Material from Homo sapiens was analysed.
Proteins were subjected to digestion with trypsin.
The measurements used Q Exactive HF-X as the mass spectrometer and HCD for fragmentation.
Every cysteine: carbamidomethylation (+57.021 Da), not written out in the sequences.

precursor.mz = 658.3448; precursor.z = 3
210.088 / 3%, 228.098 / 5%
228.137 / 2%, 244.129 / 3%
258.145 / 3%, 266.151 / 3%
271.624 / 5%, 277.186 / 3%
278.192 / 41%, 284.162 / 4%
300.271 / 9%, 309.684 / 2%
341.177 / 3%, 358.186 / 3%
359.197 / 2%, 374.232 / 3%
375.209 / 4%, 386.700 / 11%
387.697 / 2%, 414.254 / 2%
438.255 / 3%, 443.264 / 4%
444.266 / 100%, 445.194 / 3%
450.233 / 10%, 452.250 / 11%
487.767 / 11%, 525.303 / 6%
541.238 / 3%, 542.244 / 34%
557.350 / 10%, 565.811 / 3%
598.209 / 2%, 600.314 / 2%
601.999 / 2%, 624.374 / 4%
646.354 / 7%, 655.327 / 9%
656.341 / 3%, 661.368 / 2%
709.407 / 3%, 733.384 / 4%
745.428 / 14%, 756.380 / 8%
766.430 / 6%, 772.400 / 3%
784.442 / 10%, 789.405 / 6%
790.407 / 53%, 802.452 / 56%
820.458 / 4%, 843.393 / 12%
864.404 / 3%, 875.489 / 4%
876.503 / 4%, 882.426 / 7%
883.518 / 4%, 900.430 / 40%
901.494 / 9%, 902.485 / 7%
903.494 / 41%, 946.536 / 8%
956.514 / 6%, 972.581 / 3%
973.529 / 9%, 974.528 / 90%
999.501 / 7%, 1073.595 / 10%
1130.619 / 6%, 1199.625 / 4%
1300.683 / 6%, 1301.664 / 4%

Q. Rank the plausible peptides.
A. K[+4.0251]GEMPVSGLAVGSTLPS[+79.9663]PR[+6.0201] - 0.99

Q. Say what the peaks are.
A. 278.19 -> y2 +PR[+6.0201] | 445.19 -> y3 +S[+79.9663] | 542.24 -> y4 +P | 271.62 -> y4^2 | 655.33 -> y5 +L | 756.38 -> y6 +T | 900.43 -> y8 +GS | 999.50 -> y9 +V | 450.23 -> b4 | 646.35 -> b6 +PV | 733.38 -> b7 +S | 790.41 -> b8 +G | 903.49 -> b9 +L | 452.25 -> b9^2 | 974.53 -> b10 +A | 487.77 -> b10^2 | 1073.60 -> b11 +V | 1130.62 -> b12 +G | 565.81 -> b12^2 | 444.27 -> y4-98 | 557.35 -> y5-98 | 745.43 -> y7-98 | 802.45 -> y8-98 | 882.43 -> y8-18 | 358.19 -> b7-18^2 | 772.40 -> b8-18 | 386.70 -> b8-18^2 | 956.51 -> b10-18 | 1300.68 -> b14-18 | 1301.66 -> b14-17 | 946.54 -> a10 | 228.14 -> AVG internal | 244.13 -> VSG internal | 258.15 -> SGL internal | 266.15 -> PVS-18 internal | 284.16 -> PVS internal | 525.30 -> PVSGLA internal